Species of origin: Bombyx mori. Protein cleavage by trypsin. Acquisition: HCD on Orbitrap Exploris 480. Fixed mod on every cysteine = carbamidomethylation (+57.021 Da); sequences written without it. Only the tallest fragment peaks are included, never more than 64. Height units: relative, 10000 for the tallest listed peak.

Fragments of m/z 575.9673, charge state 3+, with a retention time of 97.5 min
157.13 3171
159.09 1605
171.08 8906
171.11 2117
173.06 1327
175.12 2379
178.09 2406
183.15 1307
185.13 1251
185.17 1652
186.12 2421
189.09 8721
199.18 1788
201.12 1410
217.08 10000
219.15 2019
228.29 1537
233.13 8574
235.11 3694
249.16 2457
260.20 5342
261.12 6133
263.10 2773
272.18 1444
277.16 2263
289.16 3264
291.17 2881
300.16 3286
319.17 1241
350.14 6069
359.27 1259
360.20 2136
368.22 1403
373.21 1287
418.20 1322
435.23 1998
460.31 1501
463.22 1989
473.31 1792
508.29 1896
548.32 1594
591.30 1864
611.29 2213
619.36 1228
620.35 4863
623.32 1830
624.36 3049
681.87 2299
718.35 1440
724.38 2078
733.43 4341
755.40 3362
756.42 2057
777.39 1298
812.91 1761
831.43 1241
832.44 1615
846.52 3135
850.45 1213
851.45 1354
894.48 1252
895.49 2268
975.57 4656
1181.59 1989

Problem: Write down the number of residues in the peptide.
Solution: 15 residues in total.

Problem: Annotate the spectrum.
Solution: 260.20 y2 | 359.27 y3 | 460.31 y4 | 620.35 y5 | 733.43 y6 | 846.52 y7 | 975.57 y8 | 624.36 y11^2 | 681.87 y12^2 | 755.40 y13^2 | 812.91 y14^2 | 217.08 b2 | 189.09 a2 | 350.14 int(FDS)

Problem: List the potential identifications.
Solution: TDFDSGKELLCTVLK (good, 90%)

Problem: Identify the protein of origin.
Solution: Eukaryotic translation initiation factor 5A (eIF5A, Q4F863), residues 128 to 142.

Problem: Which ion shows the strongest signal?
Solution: Identity of m/z 217.08: b2 - the first 2 residues (TD), charge 1+.

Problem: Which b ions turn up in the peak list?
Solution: b2.

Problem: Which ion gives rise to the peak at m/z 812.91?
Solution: Ion y14^2 is the peak at m/z 812.91: the last 14 residues (DFDSGKELLCTVLK), charge 2+.